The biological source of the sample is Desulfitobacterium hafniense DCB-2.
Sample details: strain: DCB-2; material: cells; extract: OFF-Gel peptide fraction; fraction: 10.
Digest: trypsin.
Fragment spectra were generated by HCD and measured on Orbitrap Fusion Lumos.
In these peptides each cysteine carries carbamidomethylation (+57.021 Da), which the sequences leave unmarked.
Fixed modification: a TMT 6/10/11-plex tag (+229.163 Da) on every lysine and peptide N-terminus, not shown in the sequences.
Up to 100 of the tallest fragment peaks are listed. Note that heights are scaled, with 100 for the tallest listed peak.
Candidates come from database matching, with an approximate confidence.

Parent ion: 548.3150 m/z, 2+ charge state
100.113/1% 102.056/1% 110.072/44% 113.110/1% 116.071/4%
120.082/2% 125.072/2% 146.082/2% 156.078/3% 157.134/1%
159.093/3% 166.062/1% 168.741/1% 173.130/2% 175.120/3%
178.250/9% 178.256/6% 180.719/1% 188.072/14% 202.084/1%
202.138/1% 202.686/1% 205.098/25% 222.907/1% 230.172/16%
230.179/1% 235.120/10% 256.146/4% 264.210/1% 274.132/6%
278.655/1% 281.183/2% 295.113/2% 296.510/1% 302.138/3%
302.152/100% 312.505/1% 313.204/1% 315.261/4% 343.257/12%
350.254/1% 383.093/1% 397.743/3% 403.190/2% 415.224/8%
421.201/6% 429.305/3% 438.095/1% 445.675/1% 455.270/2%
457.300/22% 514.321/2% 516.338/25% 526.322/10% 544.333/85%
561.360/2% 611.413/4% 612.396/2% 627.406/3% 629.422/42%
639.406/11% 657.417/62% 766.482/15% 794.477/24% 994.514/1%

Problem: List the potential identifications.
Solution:
- LNSIHPW, near certain

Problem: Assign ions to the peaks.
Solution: 110.07 (Imm-H); 159.09 (Imm-W); 202.08 (int. NS); 205.10 (y1); 230.17 (tag ion); 235.12 (int. HP); 302.15 (y2); 315.26 (a1); 343.26 (b1); 397.74 (b5^2+); 421.20 (y3-H2O); 429.31 (a2); 457.30 (b2); 516.34 (a3); 526.32 (b3-H2O); 544.33 (b3); 629.42 (a4); 639.41 (b4-H2O); 657.42 (b4); 766.48 (a5); 794.48 (b5)